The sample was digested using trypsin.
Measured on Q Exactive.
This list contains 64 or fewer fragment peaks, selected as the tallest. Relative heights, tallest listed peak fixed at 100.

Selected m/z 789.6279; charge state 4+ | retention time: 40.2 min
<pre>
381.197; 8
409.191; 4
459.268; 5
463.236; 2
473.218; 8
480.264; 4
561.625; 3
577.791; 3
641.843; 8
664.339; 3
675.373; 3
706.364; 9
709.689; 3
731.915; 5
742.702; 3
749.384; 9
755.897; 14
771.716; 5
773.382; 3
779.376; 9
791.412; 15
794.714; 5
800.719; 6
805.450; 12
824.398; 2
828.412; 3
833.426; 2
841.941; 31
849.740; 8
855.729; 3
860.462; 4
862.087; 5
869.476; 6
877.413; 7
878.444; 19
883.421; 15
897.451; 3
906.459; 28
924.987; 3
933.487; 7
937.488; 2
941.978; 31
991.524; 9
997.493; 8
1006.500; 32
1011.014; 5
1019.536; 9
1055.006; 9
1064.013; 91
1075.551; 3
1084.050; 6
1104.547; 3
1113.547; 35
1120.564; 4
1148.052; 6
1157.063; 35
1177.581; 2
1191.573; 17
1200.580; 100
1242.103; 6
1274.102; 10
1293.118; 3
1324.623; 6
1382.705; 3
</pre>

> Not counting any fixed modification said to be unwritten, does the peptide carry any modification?
Yes, modified as follows: oxidation on M7.

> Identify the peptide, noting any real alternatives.
1. GFGFVTM(ox)SSVDEAETAVEKFNRYDLNGR: 99%

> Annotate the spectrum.
- 1200.58: y21(2+)
- 1064.01: y18(2+)
- 1157.06: y20(2+)
- 1113.55: y19(2+)
- 1006.50: y17(2+)
- 941.98: y16(2+)
- 841.94: y14(2+)
- 906.46: y15(2+)
- 1191.57: y21-18(2+)
- 791.41: y13(2+)
- 883.42: y23(3+)
- 755.90: y12(2+)
- 1274.10: y22(2+)
- 1055.01: y18-18(2+)
- 706.36: y11(2+)
- 779.38: b8-64
- 849.74: y22(3+)
- 997.49: y17-18(2+)
- 381.20: a4
- 641.84: y10(2+)
- 800.72: y21(3+)
- 1324.62: y23(2+)
- 1242.10: y22-64(2+)
- 1148.05: y20-18(2+)
- 459.27: y4
- 771.72: y20(3+)
- 409.19: b4
- 1104.55: y19-18(2+)
- 897.45: y15-18(2+)
- 709.69: y18(3+)
- 577.79: y9(2+)
- 742.70: y19(3+)
- 561.63: y14(3+)
- 833.43: y14-17(2+)

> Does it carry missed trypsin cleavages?
2 in total, after K19 and R22.

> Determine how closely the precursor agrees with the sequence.
+5.0 ppm, based on a calculated m/z of 789.6239.